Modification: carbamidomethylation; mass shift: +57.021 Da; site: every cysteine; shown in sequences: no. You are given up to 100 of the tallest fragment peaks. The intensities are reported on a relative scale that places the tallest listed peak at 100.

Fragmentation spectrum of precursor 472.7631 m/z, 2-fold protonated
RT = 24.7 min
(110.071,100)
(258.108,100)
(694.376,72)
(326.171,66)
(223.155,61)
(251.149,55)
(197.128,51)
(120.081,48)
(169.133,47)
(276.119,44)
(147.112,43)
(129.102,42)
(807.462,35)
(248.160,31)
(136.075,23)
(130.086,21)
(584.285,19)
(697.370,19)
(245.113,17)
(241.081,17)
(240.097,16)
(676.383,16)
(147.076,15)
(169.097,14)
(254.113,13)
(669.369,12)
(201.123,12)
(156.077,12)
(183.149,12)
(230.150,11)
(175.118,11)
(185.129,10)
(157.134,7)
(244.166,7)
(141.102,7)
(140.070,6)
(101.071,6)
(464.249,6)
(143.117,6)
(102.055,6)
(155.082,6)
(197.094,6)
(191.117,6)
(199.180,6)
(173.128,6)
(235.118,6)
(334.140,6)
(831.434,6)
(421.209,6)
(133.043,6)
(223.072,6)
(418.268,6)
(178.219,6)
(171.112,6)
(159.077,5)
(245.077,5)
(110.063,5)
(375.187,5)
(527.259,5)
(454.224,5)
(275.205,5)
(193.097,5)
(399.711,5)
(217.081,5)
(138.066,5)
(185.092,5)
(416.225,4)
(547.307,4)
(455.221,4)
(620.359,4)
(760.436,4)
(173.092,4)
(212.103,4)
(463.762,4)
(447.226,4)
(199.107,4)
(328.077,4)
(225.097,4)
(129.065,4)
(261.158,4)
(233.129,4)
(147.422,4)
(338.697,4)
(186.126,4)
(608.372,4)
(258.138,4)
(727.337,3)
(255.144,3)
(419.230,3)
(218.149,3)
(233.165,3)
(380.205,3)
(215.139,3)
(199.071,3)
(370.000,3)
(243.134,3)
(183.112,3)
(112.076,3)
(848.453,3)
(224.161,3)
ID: HIFEGITK
Confidence: 0.99
Lower-ranked matches: -
Modified residues: none
Formula: C44H69N11O12
Error: -1.1 ppm
Intensity explained: 51%
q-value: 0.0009
Measured neutral mass: 943.512 Da
Termini: one end was not made by the enzyme
Residues the ladder does not order: none
Fragment ions: y1 = 147.11; y2 = 248.16; y4 = 418.27; y5 = 547.31; y6 = 694.38; y7 = 807.46; b2 = 251.15; b4 = 527.26; b5 = 584.29; b6 = 697.37; b7^2 = 399.71; y1-18 = 129.10; y1-17 = 130.09; y2-18 = 230.15; y4-17^2 = 201.12; b3-18 = 380.21; a2 = 223.16; a6 = 669.37; p-18^2 = 463.76; p-17^2 = 464.25; int GI-28 = 143.12; int GI = 171.11; int IT-18 = 197.13; int IT = 215.14; int IF-28 = 233.17; int IF = 261.16; int FEG = 334.14; int IFEG = 447.23; immonium E = 102.06; immonium H = 110.07; immonium F = 120.08; a2+i = 224.16

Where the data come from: Spectra were recorded on Orbitrap Fusion ETD using HCD fragmentation. The sample consists of synthetic peptides.